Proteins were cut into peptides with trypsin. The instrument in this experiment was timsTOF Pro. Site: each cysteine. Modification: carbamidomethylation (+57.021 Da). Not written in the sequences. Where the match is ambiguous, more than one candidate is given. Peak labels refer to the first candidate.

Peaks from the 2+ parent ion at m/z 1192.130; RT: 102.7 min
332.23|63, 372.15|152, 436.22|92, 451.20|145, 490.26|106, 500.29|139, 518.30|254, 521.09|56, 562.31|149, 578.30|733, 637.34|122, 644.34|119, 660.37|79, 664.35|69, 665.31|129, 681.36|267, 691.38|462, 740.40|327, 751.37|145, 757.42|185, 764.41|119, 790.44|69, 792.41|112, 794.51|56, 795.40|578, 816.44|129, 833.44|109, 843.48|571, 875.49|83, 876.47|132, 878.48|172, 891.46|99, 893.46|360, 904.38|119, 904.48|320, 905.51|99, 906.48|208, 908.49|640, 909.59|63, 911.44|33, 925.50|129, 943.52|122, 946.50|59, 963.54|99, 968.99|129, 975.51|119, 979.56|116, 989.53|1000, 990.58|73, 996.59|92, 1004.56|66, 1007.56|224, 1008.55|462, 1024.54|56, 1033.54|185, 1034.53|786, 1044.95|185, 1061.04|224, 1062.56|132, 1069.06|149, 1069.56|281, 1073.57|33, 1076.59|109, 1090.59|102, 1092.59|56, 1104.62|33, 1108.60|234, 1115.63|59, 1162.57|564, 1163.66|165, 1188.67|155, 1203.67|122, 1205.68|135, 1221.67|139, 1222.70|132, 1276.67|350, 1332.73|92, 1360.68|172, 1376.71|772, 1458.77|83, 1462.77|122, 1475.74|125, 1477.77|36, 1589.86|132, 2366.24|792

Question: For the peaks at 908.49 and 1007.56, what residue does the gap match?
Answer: The peaks are 99.07 apart, matching valine (V) with residue mass 99.07.

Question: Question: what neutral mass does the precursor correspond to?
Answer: Subtract 1.00728 from the m/z and multiply the result by 2: 2382.245 Da.

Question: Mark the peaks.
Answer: y5+ 578.30, y6+ 691.38, y7+ 790.44, y8+ 904.48, y9+ 1033.54, y10+ 1162.57, y12+ 1376.71, y17++ 968.99, y19++ 1069.06, b5+ 518.30, b6+ 681.36, b7+ 795.40, b8+ 908.49, b9+ 1007.56, b10+ 1108.60, b11+ 1221.67, y13-NH3+ 1458.77, b5-H2O+ 500.29, b8-NH3+ 891.46, b9-H2O+ 989.53, b10-H2O+ 1090.59, b11-H2O+ 1203.67, b12-H2O+ 1332.73, b13-NH3+ 1462.77, a9+ 979.56, y19++ isotope 1069.56

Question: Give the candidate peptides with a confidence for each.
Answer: VFSIAYNLVTIEENVICSALK, very strong, 99%

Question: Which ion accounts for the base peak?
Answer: That peak, m/z 989.53, is b9-H2O+: the first 9 residues (VFSIAYNLV), charge 1+ after loss of water.